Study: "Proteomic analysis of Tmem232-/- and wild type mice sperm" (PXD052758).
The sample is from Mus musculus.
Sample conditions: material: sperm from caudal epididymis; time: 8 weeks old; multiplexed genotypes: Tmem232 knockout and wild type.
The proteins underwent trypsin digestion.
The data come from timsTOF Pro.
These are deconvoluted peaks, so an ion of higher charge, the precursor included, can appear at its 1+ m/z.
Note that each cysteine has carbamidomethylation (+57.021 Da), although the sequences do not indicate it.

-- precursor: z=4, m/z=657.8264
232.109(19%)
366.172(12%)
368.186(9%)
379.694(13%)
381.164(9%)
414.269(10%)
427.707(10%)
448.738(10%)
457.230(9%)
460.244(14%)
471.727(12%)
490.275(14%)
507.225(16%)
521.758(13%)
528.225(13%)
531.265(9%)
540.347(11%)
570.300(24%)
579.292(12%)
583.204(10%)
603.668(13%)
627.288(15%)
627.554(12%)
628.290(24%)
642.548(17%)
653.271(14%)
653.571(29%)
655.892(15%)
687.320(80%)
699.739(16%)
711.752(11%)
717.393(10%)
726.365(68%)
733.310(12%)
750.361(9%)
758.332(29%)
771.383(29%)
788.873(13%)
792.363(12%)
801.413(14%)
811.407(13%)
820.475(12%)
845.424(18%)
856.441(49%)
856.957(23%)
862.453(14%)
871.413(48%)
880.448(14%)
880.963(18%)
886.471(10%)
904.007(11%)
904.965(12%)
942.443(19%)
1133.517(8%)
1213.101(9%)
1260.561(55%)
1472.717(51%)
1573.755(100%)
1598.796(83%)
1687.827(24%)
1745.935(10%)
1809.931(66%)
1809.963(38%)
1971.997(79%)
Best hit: NFHEVMLALTVLETCVKNCGHR
Assignment confidence: firm
PTMs: only the fixed ones
Elemental formula: C112H182N34O33S3
Protein match: Target of Myb1 membrane trafficking protein (Tom1, O88746)
Protein positions: 63-84
Order not shown by the fragments: N1-E4, E13-T14, C15-V16, K17-R22
Peak assignments: 1573.755 (y13); 1598.796 (b14); 687.320 (y11++); 1260.561 (y10); 1472.717 (y12); 871.413 (b7); 771.383 (y6); 758.332 (b6); 653.571 (precursor-NH3++++); 942.443 (b8); 507.225 (y8-NH3++); 627.288 (b5); 528.225 (b4); 471.727 (b8++); 381.164 (b3-H2O)